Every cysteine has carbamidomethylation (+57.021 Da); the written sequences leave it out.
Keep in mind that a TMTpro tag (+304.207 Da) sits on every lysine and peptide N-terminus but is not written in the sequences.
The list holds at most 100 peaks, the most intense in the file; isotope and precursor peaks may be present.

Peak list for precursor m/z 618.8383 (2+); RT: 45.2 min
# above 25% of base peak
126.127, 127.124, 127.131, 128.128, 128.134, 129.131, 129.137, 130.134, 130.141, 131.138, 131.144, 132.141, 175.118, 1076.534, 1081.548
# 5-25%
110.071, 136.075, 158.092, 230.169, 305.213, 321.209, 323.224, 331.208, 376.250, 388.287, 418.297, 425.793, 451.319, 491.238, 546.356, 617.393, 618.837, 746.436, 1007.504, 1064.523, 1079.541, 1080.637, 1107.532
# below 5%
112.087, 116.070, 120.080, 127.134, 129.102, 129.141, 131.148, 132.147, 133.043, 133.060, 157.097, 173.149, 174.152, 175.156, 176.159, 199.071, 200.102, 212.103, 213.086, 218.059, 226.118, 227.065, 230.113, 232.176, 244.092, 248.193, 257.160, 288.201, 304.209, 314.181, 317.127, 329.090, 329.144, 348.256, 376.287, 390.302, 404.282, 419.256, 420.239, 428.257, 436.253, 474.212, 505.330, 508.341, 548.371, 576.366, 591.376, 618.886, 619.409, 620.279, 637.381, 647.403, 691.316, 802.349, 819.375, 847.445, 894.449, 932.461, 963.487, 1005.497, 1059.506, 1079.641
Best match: LQAECGVR
Posterior probability: 0.99
Alternative assignments: none close
Modified residues: only the fixed ones
Calculated monoisotopic mass: 1235.6617 Da
Precursor error: +0.3 ppm
Share of listed intensity explained: 76%
Backbone bonds with an ion: 6 of 7
Precursor neutral mass: 1235.662 Da
Residues the ladder does not order: A3-E4
Peaks accounted for: 175.12 y(1)+ | 331.21 y(3)+ | 491.24 y(4)+ | 691.32 y(6)+ | 819.38 y(7)+ | 418.30 b(1)+ | 546.36 b(2)+ | 746.44 b(4)+ | 963.49 b(6)+ | 158.09 y(1)-NH3+ | 257.16 y(2)-NH3+ | 314.18 y(3)-NH3+ | 474.21 y(4)-NH3+ | 802.35 y(7)-NH3+ | 390.30 a(1)+ | 618.84 p++ | 317.13 internal CGV | 329.14 internal QAE | 112.09 imm R-NH3 | 133.04 imm C(cam) | 305.21 tag ion | 126.13 reporter ion | 127.12 reporter ion | 127.13 reporter ion | 127.13 reporter ion | 128.13 reporter ion | 128.13 reporter ion | 129.13 reporter ion | 129.14 reporter ion | 129.14 reporter ion | 130.13 reporter ion | 130.14 reporter ion | 131.14 reporter ion | 131.14 reporter ion | 131.15 reporter ion | 132.14 reporter ion | 132.15 reporter ion

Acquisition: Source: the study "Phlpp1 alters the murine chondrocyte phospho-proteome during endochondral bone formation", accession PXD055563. Source species: Mus musculus. The sample: material: chondrocytes; extract: total protein (unenriched); fraction: 11. Digestion of the proteins employed trypsin. For these measurements the instrument was Orbitrap Fusion Lumos.